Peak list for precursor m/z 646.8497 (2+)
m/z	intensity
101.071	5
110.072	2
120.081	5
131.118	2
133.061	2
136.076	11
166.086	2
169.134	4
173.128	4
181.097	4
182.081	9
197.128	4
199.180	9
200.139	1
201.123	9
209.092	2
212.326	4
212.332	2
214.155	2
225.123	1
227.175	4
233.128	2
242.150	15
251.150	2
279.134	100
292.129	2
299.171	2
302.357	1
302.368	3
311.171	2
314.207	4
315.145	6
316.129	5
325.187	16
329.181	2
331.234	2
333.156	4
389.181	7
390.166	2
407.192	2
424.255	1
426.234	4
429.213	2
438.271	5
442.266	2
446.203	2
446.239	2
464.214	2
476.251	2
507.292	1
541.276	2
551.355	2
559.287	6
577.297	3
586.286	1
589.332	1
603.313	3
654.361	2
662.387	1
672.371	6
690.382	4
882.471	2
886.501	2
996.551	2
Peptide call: LIGSAFTPVQPY (almost certain, 99%)
Precursor mass error: +2.8 ppm
Matched intensity: 64%
Backbone bonds with an ion: 7 of 11
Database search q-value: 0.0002
Precursor neutral mass: 1291.685 Da
Order not fixed by the main ion series: G3-A5, P8-V9
Interpreted peaks: immonium Q (101.071), immonium F (120.081), immonium Y (136.076), PV-CO internal (169.134), y1 (182.081), PV internal (197.128), a2 (199.180), b2 (227.175), y2 (279.134), PVQ internal (325.187), IGSA internal (329.181), y3-H2O (389.181), y3-NH3 (390.166), y3 (407.192), b5-H2O (424.255), TPVQ internal (426.234), b5 (442.266), y5-NH3 (586.286), b6 (589.332), y5 (603.313), a7 (662.387), b7-H2O (672.371), b7 (690.382), b9 (886.501), b10-H2O (996.551)

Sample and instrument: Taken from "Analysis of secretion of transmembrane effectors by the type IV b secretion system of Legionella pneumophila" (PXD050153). The sample is from Legionella pneumophila. The proteins underwent trypsin digestion. The spectra come from Q Exactive, and fragmentation was by HCD.